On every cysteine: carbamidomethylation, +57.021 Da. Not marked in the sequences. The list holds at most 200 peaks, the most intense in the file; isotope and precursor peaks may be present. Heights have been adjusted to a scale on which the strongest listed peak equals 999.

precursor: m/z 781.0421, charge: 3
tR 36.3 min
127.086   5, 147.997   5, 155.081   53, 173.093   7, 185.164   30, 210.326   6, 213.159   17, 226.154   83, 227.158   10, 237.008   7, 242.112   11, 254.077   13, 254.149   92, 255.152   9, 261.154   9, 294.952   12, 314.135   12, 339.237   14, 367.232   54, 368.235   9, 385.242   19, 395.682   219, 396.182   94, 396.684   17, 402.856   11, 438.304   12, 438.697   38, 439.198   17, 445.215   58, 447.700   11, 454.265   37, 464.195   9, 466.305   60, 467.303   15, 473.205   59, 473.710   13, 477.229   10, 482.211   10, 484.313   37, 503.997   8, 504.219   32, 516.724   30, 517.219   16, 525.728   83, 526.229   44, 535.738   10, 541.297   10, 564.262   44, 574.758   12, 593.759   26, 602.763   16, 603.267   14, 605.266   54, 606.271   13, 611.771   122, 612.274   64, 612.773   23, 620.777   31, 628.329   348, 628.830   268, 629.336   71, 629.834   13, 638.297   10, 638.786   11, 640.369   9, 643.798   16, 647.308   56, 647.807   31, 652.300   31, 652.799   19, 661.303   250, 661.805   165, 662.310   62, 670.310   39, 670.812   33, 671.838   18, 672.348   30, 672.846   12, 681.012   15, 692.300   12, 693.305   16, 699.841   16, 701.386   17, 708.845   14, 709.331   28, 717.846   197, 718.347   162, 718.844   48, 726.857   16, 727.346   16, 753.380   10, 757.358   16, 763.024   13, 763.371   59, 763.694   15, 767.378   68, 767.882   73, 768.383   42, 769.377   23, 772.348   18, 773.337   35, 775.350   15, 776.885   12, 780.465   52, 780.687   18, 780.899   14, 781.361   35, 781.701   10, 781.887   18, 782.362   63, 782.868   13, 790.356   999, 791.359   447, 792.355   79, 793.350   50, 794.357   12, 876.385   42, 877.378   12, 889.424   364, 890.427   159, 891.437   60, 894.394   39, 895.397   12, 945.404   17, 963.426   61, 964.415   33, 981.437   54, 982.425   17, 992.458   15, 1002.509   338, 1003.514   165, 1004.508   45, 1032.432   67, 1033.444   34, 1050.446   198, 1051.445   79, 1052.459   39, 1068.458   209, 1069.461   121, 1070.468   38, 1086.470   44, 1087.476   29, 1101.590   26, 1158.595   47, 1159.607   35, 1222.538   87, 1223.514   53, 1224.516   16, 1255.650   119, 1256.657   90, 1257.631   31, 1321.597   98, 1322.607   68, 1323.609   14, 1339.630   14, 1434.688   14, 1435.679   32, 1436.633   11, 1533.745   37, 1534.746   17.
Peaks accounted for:
261.154,y2
477.229,y4
564.262,y5
693.305,y6
790.356,y7
395.682,y7²⁺
889.424,y8
445.215,y8²⁺
1002.509,y9
1101.590,y10
1158.595,y11
1255.650,y12
628.329,y12²⁺
671.838,y13²⁺
1086.470,b10
620.777,b12²⁺
670.310,b13²⁺
726.857,b14²⁺
772.348,y7-H2O
773.337,y7-NH3
254.077,b2-H2O
504.219,b4-H2O
605.266,b5-H2O
692.300,b6-H2O
894.394,b8-H2O
447.700,b8-H2O²⁺
981.437,b9-H2O
1068.458,b10-H2O
1222.538,b12-H2O
1223.514,b12-NH3
611.771,b12-H2O²⁺
1321.597,b13-H2O
661.303,b13-H2O²⁺
1434.688,b14-H2O
1435.679,b14-NH3
717.846,b14-H2O²⁺
1533.745,b15-H2O
767.378,b15-H2O²⁺
767.882,b15-NH3²⁺
127.086,int(PG-CO)
155.081,int(PG)
185.164,int(VI-CO)
213.159,int(VI)
242.112,int(SPG)
254.149,int(PGV)
314.135,int(PES)
367.232,int(PGVI)
466.305,int(PGVIV)
255.152,int(PGV) 13C
368.235,int(PGVI) 13C
396.182,y7²⁺ 13C
396.684,y7²⁺ 13C2
606.271,b5-H2O 13C
612.274,b12-H2O²⁺ 13C
612.773,b12-H2O²⁺ 13C2
628.830,y12²⁺ 13C
629.336,y12²⁺ 13C2
629.834,y12²⁺ 13C3
661.805,b13-H2O²⁺ 13C
662.310,b13-H2O²⁺ 13C2
670.812,b13²⁺ 13C
718.347,b14-H2O²⁺ 13C
718.844,b14-H2O²⁺ 13C2
768.383,b15-NH3²⁺ 13C
791.359,y7 13C
792.355,y7 13C2
890.427,y8 13C
891.437,y8 13C2
895.397,b8-H2O 13C
1003.514,y9 13C
1069.461,b10-H2O 13C
1070.468,b10-H2O 13C2
1087.476,b10 13C
1159.607,y11 13C
1224.516,b12-NH3 13C
1256.657,y12 13C
1322.607,b13-H2O 13C
1323.609,b13-H2O 13C2
1534.746,b15-H2O 13C
Best match: [Acetyl]-NDHLTSTTSSPGVIVPESSENK - strong, 90%
Precursor mass error: -1.6 ppm
Share of listed intensity explained: 76%
Bond coverage: 11 of 21
Protein match: Geminin (GMNN, O75496)
Measured neutral mass: 2340.104 Da

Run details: Origin (species): Homo sapiens. Peptides were produced with trypsin as the protease. The peptide ions were fragmented by HCD.